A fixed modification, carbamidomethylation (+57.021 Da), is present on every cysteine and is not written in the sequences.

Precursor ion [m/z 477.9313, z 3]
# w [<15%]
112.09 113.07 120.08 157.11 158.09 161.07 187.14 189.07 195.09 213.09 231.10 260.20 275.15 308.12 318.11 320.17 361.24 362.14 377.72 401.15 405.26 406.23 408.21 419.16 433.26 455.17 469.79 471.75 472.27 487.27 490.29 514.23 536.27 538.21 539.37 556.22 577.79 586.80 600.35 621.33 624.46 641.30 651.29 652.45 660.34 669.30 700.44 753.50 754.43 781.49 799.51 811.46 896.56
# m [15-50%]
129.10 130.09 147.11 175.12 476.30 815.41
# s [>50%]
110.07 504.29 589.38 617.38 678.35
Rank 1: RYLAIHGMETLK (firm, 99%)
Elemental formula: C64H106N18O17S
Monoisotopic mass: 1430.7704 Da
Error: +1.2 ppm
Explained intensity: 82%
Backbone bonds with an ion: 10 of 11
Protein: Zinc finger protein 346 (ZNF346, Q9UL40)
Protein's organism: Homo sapiens
Stretches of unproven order: R1-Y2
Matched peaks:
617.38 b5
110.07 Imm-H
504.29 b4
589.38 a5
678.35 y6
147.11 y1
130.09 y1-NH3
129.10 y1-H2O
476.30 a4
815.41 y7
433.26 b3
754.43 b6
260.20 y2
406.23 b7++
361.24 y3
577.79 b10-H2O++
189.07 internal GM
621.33 y5
536.27 b9++
419.16 internal GMET
408.21 y7++
455.17 internal HGME
195.09 internal HG
161.07 internal GM-CO
377.72 b6++
213.09 internal ET-H2O
318.11 internal GME
811.46 b7
490.29 y4
471.75 b8++
586.80 b10++
600.35 b5-NH3
320.17 b2
112.09 Imm-R-NH3
660.34 y6-H2O
231.10 internal ET
362.14 internal MET
472.27 y4-H2O
405.26 a3

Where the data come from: Material from Homo sapiens was analysed. Protease used: trypsin. Fragmented using HCD.